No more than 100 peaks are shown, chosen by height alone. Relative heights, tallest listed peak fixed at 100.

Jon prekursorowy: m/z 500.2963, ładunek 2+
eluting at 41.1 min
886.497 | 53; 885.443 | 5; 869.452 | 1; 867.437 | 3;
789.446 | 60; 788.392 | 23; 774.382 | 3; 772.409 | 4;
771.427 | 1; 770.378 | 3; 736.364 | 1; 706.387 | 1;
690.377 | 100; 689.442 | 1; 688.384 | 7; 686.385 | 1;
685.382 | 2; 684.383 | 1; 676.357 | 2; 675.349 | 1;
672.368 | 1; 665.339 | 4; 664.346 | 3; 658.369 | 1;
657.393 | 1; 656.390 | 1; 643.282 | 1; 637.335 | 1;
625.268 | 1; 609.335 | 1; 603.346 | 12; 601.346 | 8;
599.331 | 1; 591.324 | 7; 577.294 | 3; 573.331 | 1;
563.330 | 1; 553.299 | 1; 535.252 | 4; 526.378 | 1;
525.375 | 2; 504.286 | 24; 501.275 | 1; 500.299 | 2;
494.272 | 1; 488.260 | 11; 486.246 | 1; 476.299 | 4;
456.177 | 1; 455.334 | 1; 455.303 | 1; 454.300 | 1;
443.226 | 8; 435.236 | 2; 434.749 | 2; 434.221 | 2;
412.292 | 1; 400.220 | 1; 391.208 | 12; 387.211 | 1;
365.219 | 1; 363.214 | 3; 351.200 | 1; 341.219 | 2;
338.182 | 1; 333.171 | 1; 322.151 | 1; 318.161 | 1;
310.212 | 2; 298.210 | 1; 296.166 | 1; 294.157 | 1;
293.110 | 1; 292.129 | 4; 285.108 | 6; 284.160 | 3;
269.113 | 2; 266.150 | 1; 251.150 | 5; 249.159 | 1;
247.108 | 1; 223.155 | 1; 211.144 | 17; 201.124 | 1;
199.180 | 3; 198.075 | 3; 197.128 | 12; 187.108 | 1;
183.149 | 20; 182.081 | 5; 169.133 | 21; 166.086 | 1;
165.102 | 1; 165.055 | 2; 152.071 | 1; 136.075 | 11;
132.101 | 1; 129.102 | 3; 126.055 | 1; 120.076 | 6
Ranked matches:
1. LPVSVSREL (prob. 99%)
Modified residues: none
Precursor mass error: +2.0 ppm
Explained intensity: 55%
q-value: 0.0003
Protein's organism: Homo sapiens
Measured neutral mass: 998.578 Da
Stretches of unproven order: V5-E8
Fragment assignments: 132.101 [y1]; 169.133 [internal PV-CO]; 183.149 [a2]; 187.108 [internal VS]; 197.128 [internal PV]; 211.144 [b2]; 266.150 [internal PVS-H2O]; 284.160 [internal PVS]; 310.212 [b3]; 400.220 [y3-NH3]; 434.749 [b8(2+)]; 435.236 [y8-NH3(2+)]; 603.346 [y5]; 672.368 [y6-H2O]; 690.377 [y6]; 789.446 [y7]; 886.497 [y8]

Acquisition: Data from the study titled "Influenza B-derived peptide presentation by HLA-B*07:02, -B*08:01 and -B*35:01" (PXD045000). Organism of origin: Homo sapiens. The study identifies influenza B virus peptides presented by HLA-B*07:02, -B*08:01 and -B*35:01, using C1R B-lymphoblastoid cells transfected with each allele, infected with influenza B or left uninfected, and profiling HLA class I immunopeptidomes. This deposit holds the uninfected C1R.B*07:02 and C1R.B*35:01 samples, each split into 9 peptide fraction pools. Experimental condition: strain: C1R.B*35:01; material: B-lymphoblastoid cells; genotype: transfected with HLA-B*35:01; treatment: uninfected; extract: HLA class I peptides immunopurified with W6/32 antibody; fraction: pool 8. Proteolytic digestion was not part of the sample preparation. Recorded on Q Exactive.